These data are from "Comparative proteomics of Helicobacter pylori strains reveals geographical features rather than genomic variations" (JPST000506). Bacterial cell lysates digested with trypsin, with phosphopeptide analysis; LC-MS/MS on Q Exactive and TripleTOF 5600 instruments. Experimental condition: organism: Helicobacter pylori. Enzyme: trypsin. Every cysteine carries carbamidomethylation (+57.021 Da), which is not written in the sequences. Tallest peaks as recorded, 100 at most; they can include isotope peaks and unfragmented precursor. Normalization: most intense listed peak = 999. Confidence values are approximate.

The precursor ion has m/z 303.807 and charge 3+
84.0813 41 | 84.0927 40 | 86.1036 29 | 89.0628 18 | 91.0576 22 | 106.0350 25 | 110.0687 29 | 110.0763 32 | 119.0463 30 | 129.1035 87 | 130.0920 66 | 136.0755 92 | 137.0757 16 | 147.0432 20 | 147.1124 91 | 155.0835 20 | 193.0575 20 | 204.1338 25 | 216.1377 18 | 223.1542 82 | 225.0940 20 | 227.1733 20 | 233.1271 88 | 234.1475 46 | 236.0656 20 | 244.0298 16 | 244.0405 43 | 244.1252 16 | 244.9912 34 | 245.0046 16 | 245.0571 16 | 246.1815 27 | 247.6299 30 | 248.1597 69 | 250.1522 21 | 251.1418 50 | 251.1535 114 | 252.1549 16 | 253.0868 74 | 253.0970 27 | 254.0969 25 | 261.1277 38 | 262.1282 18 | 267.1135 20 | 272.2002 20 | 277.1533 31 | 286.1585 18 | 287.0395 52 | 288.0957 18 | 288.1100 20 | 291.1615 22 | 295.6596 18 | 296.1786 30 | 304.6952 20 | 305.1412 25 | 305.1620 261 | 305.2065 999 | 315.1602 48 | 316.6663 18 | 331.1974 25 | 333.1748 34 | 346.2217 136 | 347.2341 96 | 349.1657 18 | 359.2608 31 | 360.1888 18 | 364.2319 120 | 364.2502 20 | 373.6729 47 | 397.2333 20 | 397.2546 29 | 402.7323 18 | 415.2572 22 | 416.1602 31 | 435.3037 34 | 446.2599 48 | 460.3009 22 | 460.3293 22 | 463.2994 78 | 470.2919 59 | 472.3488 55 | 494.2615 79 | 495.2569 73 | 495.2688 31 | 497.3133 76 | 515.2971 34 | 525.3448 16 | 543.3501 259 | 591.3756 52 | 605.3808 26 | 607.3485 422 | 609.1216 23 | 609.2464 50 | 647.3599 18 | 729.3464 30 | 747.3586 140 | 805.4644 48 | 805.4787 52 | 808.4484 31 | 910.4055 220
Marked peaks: 147.1124: y1 +K | 234.1475: y2 +S | 494.2615: y4 +PY | 247.6299: y4 2+ | 373.6729: y6 2+ +DH | 416.1602: b3 +YDH | 129.1035: y1-H2O | 216.1377: y2-H2O | 84.0813: immonium K-NH3 | 110.0687: immonium H | 136.0755: immonium Y | 495.2688: y4 13C
ID: YDHPYSK, moderate, 80%